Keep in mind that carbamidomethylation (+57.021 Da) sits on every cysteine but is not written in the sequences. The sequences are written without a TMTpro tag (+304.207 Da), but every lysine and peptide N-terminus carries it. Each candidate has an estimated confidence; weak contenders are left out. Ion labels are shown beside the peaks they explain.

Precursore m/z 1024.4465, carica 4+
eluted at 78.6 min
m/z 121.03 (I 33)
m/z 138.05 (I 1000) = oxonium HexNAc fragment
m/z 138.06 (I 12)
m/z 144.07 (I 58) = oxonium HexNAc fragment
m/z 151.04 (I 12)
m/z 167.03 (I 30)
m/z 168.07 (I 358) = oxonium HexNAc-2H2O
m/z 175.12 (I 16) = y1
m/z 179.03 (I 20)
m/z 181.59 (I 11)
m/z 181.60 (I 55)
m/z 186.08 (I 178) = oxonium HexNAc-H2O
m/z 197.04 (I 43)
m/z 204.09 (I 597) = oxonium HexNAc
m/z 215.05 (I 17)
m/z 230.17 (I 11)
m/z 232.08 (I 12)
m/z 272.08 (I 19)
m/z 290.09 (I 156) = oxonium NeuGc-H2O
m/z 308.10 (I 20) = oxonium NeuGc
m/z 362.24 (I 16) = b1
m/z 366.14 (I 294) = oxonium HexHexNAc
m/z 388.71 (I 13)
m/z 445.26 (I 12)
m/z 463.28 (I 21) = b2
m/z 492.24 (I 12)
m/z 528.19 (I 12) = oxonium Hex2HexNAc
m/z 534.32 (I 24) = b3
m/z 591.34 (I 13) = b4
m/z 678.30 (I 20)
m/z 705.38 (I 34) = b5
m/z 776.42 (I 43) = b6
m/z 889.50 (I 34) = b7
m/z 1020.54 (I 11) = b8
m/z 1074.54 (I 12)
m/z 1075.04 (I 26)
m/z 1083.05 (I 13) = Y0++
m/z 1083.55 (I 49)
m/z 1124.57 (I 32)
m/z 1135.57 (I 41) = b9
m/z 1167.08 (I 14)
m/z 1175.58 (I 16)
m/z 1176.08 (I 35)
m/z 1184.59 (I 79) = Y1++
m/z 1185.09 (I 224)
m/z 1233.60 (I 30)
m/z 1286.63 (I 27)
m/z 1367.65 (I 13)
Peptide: GTAGNALMDGASQLVGEN[Glycan:HexNAc4Hex5NeuGc1]R (prob. 0.90)
PTMs: an N-glycan of composition HexNAc4Hex5NeuGc1 on N18
Formula: C155[13C]7H269N31[15N]2O86S
Calculated mass: 4093.7587 Da
Error: -0.4 ppm
Bond coverage: 10 of 18
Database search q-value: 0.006
Protein: Fibrinogen beta chain (Fgb, Q8K0E8)
Organism: Mus musculus
Precursor neutral mass: 4093.757 Da

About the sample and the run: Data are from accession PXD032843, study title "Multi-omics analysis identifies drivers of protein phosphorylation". Species: Mus musculus. Sample conditions: strain: Collaborative Cross strains (mixed in multiplex); material: heart; treatment: fasted 6 hours; extract: Fe-NTA phosphopeptide enrichment; multiplexed samples: male and female mice of 58 Collaborative Cross strains plus pooled reference. The protease used was trypsin. Frag. method: HCD.